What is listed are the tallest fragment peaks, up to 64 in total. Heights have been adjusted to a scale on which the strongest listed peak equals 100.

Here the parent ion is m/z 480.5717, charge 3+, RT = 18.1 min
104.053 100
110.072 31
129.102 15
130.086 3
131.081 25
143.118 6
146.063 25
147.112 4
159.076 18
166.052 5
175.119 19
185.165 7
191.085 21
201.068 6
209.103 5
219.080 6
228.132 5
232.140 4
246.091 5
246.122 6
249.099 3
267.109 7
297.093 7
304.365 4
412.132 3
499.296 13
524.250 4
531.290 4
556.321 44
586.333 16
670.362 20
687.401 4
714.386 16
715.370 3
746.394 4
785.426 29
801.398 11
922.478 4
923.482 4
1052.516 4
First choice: MSAVEHAQSPINR
Reliability: 99%
Mods: none | Elemental formula: C59H98N20O20S | Precursor mass error: -3.8 ppm | Intensity explained: 63% | Bonds covered: 7 of 12 | Precursor neutral mass: 1438.693 Da | Stretches of unproven order: M1-S2, A3-E5, P10-N12
Peak annotations: imm M (104.053), imm H (110.072), y7 (785.426), internal-SA-28 (131.081), a2 (191.085), y1 (175.119), internal-SA (159.076), y6 (714.386), y5 (586.333), y4 (499.296), internal-EH (267.109), b2-18 (201.068), b2 (219.080), internal-HA (209.103), internal-IN (228.132), y8 M+1 (923.482), y8 (922.478), internal-EH-18 (249.099)

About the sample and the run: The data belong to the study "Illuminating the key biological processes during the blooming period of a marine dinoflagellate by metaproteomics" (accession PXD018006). The sample analysed here came from Prorocentrum donghaiense. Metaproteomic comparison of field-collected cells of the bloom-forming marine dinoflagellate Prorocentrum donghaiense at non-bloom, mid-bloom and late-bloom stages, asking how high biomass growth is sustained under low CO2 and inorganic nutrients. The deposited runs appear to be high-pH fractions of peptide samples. Sample conditions: material: cells (field phytoplankton); setting: coastal sea, dinoflagellate bloom area; extract: tryptic peptides, high-pH reversed-phase fraction. Proteolysis: trypsin. The instrument was Q Exactive HF, and the fragmentation method was HCD.